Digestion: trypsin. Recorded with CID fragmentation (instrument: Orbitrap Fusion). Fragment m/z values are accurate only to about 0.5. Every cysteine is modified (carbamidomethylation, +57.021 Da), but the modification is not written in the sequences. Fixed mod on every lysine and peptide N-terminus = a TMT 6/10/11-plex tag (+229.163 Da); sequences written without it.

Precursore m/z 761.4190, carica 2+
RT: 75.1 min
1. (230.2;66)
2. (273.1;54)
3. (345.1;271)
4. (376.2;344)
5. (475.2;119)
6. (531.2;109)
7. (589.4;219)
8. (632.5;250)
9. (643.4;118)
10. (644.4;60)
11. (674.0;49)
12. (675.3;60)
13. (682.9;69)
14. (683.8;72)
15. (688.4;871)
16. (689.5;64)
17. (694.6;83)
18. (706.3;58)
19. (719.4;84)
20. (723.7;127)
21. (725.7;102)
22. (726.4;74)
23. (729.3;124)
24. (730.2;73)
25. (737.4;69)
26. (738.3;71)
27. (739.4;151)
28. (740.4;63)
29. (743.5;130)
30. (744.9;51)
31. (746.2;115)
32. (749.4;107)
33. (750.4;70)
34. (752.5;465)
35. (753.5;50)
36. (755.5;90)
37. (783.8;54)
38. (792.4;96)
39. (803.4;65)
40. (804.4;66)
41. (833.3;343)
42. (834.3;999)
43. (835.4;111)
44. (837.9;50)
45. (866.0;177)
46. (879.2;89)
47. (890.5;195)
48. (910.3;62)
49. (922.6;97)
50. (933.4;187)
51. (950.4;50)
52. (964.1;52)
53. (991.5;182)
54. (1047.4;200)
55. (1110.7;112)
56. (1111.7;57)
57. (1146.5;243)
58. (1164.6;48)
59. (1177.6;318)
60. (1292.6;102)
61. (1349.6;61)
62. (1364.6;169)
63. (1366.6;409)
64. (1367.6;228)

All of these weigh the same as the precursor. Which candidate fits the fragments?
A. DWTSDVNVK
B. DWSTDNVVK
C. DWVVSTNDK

Option A.

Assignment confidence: 99%
Fragment matches: 834.3 (b5), 688.4 (y4), 752.5 (precursor-H2O^2+), 376.2 (y1), 1177.6 (y8), 345.1 (b1), 1146.5 (b8), 589.4 (y3), 1047.4 (b7), 890.5 (y6), 933.4 (b6), 991.5 (y7), 475.2 (y2), 835.4 (b5 M+1), 531.2 (b2), 719.4 (b4), 803.4 (y5), 689.5 (y4 M+1)